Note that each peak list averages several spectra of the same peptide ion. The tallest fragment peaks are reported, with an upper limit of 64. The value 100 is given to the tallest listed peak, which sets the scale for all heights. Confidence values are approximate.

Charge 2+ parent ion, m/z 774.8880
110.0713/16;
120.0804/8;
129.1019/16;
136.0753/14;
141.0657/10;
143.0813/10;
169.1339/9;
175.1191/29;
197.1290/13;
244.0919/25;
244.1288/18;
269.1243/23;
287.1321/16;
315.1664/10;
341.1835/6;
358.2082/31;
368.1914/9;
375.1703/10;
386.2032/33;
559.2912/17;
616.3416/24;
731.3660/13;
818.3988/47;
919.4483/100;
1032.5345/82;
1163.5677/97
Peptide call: AASGVMLTSDENVVR
Est. probability: 99%
Modified residues: none
Elemental formula: C63H109N19O24S
Intensity explained: 84%
Bond coverage: 9 of 14
Protein match: Modulator of FtsH protease HflK (hflK, P0ABC7)
Stretches of unproven order: S3-G4, E11-V14
Peak annotations: {"143.0813": "b2", "175.1191": "y1", "244.0919": "internal-EN", "244.1288": "internal-SGV", "269.1243": "b4-H2O", "287.1321": "b4", "315.1664": "internal-ASGV", "358.2082": "a5", "368.1914": "b5-H2O", "375.1703": "internal-SGVM", "386.2032": "b5", "616.3416": "y5", "731.3660": "b8", "818.3988": "b9", "919.4483": "y8", "1032.5345": "y9", "1163.5677": "y10"}

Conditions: Sampled organism(s): Escherichia coli. Peptides were fragmented with HCD.